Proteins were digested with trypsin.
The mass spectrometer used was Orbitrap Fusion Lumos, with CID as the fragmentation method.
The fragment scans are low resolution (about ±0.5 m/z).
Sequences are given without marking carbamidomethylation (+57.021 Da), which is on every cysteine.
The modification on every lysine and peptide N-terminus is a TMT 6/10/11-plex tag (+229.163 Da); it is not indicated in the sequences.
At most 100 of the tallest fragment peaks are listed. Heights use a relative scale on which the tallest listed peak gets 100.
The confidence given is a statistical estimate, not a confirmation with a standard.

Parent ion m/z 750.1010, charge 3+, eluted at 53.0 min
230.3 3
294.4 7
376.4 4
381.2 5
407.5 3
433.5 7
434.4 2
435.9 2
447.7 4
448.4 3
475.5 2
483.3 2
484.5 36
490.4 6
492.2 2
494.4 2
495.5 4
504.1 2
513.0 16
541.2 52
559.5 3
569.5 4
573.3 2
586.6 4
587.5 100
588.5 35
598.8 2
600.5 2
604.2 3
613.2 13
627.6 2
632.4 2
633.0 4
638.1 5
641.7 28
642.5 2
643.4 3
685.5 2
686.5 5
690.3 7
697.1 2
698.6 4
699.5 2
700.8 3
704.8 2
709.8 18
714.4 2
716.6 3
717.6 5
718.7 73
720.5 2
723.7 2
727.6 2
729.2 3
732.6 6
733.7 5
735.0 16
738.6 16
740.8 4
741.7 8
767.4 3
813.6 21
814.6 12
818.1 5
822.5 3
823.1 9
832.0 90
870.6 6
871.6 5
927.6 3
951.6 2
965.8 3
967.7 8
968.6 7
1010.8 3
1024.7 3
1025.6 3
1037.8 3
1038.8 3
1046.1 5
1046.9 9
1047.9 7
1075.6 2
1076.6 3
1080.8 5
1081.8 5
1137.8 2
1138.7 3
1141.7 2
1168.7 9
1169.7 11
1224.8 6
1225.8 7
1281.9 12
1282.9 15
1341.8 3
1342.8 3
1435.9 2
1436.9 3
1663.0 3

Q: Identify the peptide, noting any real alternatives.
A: KPPLADGSGPGPEPGGK
ID confidence: 0.99
Close rivals: none found

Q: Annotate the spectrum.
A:
587.5	y(4)
718.7	b(11)^2+
541.2	b(6)^2+
484.5	y(8)^2+
588.5	y(4) isotope
641.7	b(9)^2+
813.6	y(6)
709.8	b(11)-18^2+ or b(11)-17^2+
513.0	y(9)^2+
613.2	b(8)^2+
1281.9	b(9)
814.6	y(6) isotope
1168.7	y(11)
967.7	y(8)
433.5	y(2)
870.6	y(7)
490.4	y(3)
1224.8	b(8)
1080.8	b(6)
376.4	y(1)
698.6	y(5)-18
1024.7	y(9)
716.6	y(5)
965.8	b(5)
559.5	a(1)
434.4	y(2) isotope
1435.9	b(11)
1137.8	b(7)

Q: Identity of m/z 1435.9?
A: At m/z 1435.9: b(11), corresponding to the first 11 residues (KPPLADGSGPG), charge 1+.

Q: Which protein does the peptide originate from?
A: Calcineurin-binding protein cabin-1 (CABIN1, Q9Y6J0), residues 1708 to 1724.